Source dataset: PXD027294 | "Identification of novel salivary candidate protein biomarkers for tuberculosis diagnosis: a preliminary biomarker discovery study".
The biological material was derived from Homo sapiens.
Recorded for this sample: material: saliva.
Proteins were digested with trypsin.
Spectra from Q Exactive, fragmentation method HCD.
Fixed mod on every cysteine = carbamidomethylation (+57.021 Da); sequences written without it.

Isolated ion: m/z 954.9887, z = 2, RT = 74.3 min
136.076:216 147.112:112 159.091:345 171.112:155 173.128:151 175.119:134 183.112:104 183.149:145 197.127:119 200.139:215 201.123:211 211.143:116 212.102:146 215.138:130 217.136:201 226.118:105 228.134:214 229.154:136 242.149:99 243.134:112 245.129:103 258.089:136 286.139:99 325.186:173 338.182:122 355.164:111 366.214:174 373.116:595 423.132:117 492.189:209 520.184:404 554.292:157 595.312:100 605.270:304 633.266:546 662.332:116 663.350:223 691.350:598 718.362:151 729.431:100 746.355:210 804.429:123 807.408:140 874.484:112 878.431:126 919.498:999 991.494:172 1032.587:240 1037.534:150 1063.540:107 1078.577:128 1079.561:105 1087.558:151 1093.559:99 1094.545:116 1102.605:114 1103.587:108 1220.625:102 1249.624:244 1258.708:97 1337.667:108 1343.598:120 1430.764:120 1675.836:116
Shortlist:
* MIPCDFLIPVQTQHPI: very likely
Mods: only the fixed ones | Mass error: -0.5 ppm | Bond coverage: 6 of 15 | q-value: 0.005 | Protein: Glucose-6-phosphate isomerase (GPI, P06744) | Protein positions: 401-416 | Species: Homo sapiens | Specificity: one end was not made by the enzyme | Stretches of unproven order: M1-I2, P3-L7, P9-Q11, T12-Q13, P15-I16
Interpreted peaks:
211.143,y2-H2O
217.136,a2
229.154,y2
245.129,b2
366.214,y3
595.312,y5
804.429,y7-H2O
919.498,y8
1032.587,y9